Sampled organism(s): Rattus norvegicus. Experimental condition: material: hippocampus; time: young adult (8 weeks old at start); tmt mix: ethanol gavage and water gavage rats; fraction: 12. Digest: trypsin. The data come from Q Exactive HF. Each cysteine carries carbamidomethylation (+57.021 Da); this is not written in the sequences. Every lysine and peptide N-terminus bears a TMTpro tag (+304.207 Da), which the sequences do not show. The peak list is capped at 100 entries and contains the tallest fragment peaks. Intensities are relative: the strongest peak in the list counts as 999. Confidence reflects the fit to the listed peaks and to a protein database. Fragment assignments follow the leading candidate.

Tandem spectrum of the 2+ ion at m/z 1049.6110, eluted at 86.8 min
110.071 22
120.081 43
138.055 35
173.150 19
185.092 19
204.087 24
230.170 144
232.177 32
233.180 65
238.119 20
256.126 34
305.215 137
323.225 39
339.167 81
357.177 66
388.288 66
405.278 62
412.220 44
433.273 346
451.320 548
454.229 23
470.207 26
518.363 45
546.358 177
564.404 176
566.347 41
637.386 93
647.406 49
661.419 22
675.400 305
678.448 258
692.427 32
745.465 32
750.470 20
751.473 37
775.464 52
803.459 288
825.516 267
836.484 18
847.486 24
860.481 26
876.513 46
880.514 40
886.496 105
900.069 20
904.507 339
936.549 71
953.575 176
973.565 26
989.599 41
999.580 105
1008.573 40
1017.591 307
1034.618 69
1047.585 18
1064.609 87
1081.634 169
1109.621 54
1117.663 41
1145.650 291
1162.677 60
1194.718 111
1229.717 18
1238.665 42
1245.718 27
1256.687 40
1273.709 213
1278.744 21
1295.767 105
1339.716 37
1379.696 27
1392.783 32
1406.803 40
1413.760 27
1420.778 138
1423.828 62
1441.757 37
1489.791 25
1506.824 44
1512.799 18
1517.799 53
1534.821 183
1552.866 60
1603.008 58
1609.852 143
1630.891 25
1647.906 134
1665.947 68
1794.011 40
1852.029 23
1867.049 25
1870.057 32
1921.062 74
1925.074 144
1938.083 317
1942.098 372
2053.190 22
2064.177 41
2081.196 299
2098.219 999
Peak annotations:
451.320 y1 +K
564.404 y2 +I
678.448 y3 +N
825.516 y4 +F
953.575 y5 +Q
1081.634 y6 +Q
1194.718 y7 +L
1295.767 y8 +T
1423.828 y9 +Q
1552.866 y10 +E
1665.947 y11 +L
433.273 b1 +Q
546.358 b2 +L
675.400 b3 +E
803.459 b4 +Q
904.507 b5 +T
1017.591 b6 +L
1145.650 b7 +Q
1273.709 b8 +Q
1420.778 b9 +F
1534.821 b10 +N
1647.906 b11 +I
661.419 y3-NH3
936.549 y5-NH3
1064.609 y6-NH3
1278.744 y8-NH3
1406.803 y9-NH3
886.496 b5-H2O
999.580 b6-H2O
1256.687 b8-NH3
1517.799 b10-NH3
1630.891 b11-NH3
405.278 a1
518.363 a2
647.406 a3
775.464 a4
876.513 a5
989.599 a6
1245.718 a8
1392.783 a9
1506.824 a10
2098.219 p
120.081 imm. F
305.215 tag ion
Proposed peptide: QLEQTLQQFNIK (firm, 99%)
PTMs: only the fixed ones; Chemical formula: C82[13C]14H158N20[15N]4O27; Calculated mass: 2097.2079 Da; Mass error: -0.2 ppm; Cleavages seen: 11 of 11; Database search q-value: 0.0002; Source protein: Arfaptin-2 (Arfip2, Q6AY65); Residues: 315-326; Order not fixed by the main ion series: none